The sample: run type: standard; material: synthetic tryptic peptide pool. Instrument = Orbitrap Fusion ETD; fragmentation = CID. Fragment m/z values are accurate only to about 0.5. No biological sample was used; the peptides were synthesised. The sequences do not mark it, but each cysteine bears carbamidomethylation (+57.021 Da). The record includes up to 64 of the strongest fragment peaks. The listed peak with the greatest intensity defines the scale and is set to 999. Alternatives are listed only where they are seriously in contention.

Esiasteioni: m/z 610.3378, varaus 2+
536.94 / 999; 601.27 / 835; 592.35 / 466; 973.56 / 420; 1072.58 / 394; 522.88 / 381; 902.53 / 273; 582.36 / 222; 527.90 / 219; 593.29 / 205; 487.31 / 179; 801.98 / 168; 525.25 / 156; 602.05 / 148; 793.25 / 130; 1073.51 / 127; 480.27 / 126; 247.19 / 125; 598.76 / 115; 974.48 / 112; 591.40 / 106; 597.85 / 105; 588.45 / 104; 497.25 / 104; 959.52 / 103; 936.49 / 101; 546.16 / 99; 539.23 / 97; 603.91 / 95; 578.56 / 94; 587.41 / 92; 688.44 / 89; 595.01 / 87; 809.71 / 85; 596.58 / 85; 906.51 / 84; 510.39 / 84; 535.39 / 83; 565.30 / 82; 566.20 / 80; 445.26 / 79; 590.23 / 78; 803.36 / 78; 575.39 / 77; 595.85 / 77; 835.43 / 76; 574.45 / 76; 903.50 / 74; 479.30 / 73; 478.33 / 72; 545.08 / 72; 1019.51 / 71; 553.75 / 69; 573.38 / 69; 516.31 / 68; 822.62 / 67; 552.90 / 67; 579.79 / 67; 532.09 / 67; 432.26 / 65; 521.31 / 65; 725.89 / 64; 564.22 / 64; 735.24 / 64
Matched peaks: 247.19 -> y2 +VE, 835.43 -> y7, 936.49 -> y8 +T, 525.25 -> y9²⁺ +L, 803.36 -> b7, 902.53 -> b8 +V, 973.56 -> b9 +A, 1072.58 -> b10 +V, 536.94 -> b10²⁺, 688.44 -> y6 or b6, 601.27 -> prec-H2O²⁺, 903.50 -> b8 M+1, 974.48 -> b9 M+1, 1073.51 -> b10 M+1
ID: GLLTFRDVAVE (near certain, 99%)
Modifications: none; Calculated monoisotopic mass: 1218.6608 Da; Explained intensity: 41%; Backbone bonds with an ion: 7 of 10; Neutral mass: 1218.661 Da